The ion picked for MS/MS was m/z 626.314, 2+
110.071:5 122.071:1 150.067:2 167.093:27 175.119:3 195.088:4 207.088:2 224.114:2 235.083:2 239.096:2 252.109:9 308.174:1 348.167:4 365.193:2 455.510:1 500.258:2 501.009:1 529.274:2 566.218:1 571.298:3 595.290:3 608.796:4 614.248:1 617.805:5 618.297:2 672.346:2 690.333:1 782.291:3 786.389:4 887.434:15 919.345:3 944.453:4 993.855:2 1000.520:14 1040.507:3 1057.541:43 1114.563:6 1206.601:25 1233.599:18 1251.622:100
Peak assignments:
110.071  immonium H
167.093  a1
175.119  y1
224.114  a2
252.109  b2
365.193  b3
500.258  y4
529.274  y10^2
571.298  y5
617.805  parent-17^2
672.346  y6
786.389  y7
887.434  y8
1000.520  y9
1040.507  y10-17
1057.541  y10
1251.622  parent
Proposed peptides:
1. H(cam)GLTNTASHTR (0.55)
2. (cam)-HGLTNTASHTR (0.35)
Neutral mass: 1250.613 Da

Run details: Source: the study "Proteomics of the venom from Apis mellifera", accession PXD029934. The sample derives from Apis mellifera. Sample details: material: crude venom. enzyme=trypsin. The mass spectrometer was Q Exactive HF-X.